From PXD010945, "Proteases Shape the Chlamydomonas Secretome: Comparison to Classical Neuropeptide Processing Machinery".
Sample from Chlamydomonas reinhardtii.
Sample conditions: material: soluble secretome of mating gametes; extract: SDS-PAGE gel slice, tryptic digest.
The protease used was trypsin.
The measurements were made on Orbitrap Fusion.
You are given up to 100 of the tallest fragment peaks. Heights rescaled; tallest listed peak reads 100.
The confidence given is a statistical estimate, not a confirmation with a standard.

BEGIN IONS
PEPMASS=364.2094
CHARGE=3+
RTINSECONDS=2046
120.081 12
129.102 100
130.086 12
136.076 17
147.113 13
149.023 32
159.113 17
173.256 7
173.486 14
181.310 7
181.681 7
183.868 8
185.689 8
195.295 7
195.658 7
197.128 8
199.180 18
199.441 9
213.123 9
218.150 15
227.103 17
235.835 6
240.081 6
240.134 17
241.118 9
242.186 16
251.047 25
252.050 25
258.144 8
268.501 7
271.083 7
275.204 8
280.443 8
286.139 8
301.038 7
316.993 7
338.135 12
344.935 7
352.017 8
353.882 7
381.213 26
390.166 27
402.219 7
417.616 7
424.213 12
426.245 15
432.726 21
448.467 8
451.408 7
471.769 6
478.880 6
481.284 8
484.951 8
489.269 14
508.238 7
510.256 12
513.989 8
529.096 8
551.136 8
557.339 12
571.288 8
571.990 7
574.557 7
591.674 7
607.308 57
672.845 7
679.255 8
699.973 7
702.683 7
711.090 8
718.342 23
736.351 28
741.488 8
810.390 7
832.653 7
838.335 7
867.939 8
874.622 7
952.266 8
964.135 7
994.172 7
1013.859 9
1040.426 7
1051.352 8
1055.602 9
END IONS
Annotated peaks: 129.102: y(1)-H2O, 130.086: y(1)-NH3, 136.076: imm. Y, 147.113: y(1), 199.180: a(2), 218.150: y(2), 381.213: y(3), 390.166: internal PEY, 424.213: y(7)-NH3^2, 432.726: y(7)^2, 489.269: y(8)^2, 510.256: y(4), 607.308: y(5), 718.342: y(6)-H2O, 736.351: y(6)
Best match: IIKEPEYAK, 0.99
Formula: C51H83N11O15 | Mass error: -0.6 ppm | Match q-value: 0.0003 | From protein: Fungal lipase-type domain-containing protein (CHLRE_09g390615v5, A0A2K3DE56) | Position in protein: 44-52 | Neutral mass: 1089.606 Da